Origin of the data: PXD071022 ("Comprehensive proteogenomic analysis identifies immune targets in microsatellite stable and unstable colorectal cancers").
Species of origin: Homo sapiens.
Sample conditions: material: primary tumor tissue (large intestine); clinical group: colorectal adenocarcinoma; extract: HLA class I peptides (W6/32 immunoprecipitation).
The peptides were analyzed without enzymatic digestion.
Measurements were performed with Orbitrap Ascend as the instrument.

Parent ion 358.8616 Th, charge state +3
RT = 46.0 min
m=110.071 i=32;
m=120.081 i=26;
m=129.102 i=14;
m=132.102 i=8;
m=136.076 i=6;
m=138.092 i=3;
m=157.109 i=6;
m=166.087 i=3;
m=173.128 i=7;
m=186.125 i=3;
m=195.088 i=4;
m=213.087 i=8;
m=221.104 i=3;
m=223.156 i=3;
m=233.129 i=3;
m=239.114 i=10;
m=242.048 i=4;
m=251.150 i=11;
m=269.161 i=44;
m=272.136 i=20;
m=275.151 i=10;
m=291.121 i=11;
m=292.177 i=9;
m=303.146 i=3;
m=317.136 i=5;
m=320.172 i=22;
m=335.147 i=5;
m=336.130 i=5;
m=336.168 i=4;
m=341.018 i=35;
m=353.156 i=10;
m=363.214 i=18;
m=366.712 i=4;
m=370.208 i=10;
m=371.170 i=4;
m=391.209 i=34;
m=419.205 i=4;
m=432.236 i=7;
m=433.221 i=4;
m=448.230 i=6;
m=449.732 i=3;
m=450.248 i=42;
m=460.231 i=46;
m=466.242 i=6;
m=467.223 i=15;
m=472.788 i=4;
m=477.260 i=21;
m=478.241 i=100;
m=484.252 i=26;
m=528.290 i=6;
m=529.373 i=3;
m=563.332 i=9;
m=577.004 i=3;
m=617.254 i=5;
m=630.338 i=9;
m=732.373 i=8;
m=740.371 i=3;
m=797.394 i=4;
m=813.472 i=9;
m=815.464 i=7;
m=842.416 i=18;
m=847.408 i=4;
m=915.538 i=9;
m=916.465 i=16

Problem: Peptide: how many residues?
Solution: Length: 9 residues.

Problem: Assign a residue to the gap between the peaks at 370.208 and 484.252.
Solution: The gap comes to 114.044. The residue that fits is asparagine (N), residue mass 114.043.

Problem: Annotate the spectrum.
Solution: 132.10 is y1 +L | 269.16 is y2 +H | 370.21 is y3 +T | 484.25 is y4 +N | 320.17 is b2 +RY | 391.21 is b3 +A | 478.24 is b4 +S | 251.15 is y2-18 | 466.24 is y4-18 | 467.22 is y4-17 | 303.15 is b2-17 | 460.23 is b4-18 | 292.18 is a2 | 363.21 is a3 | 450.25 is a4 | 221.10 is int TH-18 | 239.11 is int TH | 335.15 is int NTH-18 | 353.16 is int NTH | 110.07 is imm H | 136.08 is imm Y

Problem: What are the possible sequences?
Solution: RYASINTHL
Match confidence: confident